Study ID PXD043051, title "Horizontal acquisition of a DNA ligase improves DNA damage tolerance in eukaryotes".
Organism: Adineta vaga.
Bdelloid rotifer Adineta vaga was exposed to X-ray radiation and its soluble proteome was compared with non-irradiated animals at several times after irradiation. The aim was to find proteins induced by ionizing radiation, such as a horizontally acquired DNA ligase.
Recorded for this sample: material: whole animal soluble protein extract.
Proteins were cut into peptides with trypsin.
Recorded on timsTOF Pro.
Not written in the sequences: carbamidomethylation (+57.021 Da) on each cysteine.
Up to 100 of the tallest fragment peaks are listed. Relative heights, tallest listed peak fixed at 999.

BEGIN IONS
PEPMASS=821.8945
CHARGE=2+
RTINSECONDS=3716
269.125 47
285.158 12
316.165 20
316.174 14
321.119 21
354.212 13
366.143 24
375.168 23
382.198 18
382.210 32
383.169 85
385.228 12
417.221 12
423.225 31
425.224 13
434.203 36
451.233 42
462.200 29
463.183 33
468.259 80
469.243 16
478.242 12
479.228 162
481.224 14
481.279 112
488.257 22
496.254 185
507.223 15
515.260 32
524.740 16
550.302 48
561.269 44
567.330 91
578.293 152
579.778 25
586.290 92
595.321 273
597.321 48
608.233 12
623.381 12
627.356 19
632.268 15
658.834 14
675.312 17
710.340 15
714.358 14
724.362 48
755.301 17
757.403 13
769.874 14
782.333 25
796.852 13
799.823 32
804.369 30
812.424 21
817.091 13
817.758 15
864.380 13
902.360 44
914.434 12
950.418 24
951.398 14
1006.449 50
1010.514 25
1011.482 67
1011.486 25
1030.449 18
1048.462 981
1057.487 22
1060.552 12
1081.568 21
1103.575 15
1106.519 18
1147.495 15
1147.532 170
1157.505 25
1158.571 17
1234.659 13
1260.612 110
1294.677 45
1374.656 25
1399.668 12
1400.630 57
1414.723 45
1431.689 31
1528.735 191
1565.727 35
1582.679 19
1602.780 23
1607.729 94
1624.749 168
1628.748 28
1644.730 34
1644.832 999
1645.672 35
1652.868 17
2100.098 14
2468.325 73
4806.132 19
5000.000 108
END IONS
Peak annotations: b3 at 269.125, internal-GNL at 285.158, b4-NH3 at 366.143, internal-PGNL at 382.210, b4 at 383.169, y3 at 423.225, internal-PSYD at 463.183, a5 at 468.259, b5-H2O at 478.242, b5-NH3 at 479.228, internal-PGNLV at 481.279, b5 at 496.254, y8²⁺ at 524.740, a6 at 567.330, b6-NH3 at 578.293, y4 at 586.290, b6 at 595.321, y6 at 864.380, y7 at 951.398, y8-H2O at 1030.449, y8 at 1048.462, b10 at 1057.487, y9 at 1147.532, y10 at 1260.612, y11 at 1374.656, y12 at 1431.689, y13 at 1528.735
Sequence: NPGNLVPSYDYFEK
Probability correct: 99%
Elemental formula: C76H107N17O24; Calculated mass: 1641.7675 Da; Precursor mass error: +4.2 ppm; Intensity explained: 49%; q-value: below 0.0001; Neutral mass: 1641.774 Da